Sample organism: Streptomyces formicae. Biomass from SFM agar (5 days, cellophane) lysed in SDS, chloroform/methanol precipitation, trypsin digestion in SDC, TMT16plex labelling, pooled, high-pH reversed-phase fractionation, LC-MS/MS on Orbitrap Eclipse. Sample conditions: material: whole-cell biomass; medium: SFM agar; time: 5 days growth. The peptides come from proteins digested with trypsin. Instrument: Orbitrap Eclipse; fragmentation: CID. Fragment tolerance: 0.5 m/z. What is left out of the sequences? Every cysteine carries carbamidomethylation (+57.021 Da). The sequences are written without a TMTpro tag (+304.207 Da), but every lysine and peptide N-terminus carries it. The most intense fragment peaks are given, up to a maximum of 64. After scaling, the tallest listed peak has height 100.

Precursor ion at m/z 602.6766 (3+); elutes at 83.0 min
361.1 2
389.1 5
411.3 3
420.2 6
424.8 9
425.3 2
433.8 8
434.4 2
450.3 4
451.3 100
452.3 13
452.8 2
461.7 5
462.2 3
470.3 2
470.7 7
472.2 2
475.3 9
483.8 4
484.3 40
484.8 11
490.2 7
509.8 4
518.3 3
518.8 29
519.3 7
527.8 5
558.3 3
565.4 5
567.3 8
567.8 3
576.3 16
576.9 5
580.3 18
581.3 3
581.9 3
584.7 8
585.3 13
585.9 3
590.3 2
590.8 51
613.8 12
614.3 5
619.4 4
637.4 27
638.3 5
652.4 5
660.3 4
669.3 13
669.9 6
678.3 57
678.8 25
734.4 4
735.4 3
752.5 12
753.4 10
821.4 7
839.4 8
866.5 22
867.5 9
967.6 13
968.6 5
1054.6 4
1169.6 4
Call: FLSTLTSDGEK
How sure: 0.99
Competing matches: -
Formula: C68[13C]14H134N14[15N]4O26 | Error: +0.7 ppm | Intensity explained: 57% | From protein: Iron(III) dicitrate transport system, periplasmic iron-binding protein FecB (KY5_3421, A0A291Q9R6) | Location: 269-279 | Protein's organism: Streptomyces formicae | Specificity: one end was not made by the enzyme | Order not shown by the fragments: F1-L2, T4-L5
Ion assignments:
ion	m/z
y1	451.3
y2	580.3
y3	637.4
y4	752.5
y5	839.4
y5++	420.2
y6++	470.7
b2	565.4
b3	652.4
b5	866.5
b5++	433.8
b6	967.6
b6++	484.3
b7	1054.6
b8	1169.6
b8++	585.3
b9++	613.8
b10++	678.8
y3-H2O	619.4
y4-H2O	734.4
y5-H2O	821.4
b5-H2O++	424.8
b6-H2O++	475.3
b8-H2O++	576.3
y2 isotope	581.3
y3 isotope	638.3
b5 isotope	867.5
b6 isotope	968.6